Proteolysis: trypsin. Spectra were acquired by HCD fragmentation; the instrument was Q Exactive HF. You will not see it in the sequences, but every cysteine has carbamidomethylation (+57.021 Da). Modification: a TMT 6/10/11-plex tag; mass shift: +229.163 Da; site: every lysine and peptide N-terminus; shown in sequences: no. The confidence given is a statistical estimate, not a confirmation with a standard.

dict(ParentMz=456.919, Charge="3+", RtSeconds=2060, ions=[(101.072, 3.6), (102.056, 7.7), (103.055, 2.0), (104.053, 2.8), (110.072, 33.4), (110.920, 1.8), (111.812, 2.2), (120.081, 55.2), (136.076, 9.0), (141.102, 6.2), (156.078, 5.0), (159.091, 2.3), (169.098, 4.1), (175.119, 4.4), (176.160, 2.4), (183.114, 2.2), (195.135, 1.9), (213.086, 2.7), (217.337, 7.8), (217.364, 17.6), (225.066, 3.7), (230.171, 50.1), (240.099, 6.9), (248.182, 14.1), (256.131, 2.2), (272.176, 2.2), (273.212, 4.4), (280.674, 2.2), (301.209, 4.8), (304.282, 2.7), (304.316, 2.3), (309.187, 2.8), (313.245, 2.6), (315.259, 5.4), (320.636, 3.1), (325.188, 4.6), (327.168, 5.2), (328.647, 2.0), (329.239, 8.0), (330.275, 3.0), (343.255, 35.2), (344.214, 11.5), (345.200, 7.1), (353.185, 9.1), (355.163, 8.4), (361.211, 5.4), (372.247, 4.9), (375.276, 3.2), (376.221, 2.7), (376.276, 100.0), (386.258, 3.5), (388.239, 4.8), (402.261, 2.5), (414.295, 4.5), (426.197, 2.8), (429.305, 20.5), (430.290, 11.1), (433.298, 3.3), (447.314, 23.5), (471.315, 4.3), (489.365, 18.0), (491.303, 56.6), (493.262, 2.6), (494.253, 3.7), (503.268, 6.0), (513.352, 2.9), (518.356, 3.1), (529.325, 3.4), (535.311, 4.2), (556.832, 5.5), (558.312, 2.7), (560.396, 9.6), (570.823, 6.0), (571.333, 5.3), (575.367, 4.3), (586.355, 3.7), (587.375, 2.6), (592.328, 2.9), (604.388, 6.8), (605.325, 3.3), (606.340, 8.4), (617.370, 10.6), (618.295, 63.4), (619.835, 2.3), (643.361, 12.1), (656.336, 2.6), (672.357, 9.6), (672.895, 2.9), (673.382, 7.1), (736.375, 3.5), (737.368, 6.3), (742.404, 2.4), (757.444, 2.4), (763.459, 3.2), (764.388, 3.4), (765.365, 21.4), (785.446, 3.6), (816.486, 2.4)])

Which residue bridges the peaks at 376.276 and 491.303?
It works out to 115.027, which fits aspartate (D) (residue mass 115.027).

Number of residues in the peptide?
Residue count: 8.

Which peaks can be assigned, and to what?
y1 +K 376.28; y2 +D 491.30; y3 +I 604.39; b2 +SA 388.24; b3 +D 503.27; b4 +D 618.30; b5 +F 765.37; a5 737.37; imm. F 120.08; tag ion 230.17

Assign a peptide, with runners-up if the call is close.
SADDFIDK
Est. probability: 0.95

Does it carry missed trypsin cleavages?
None present.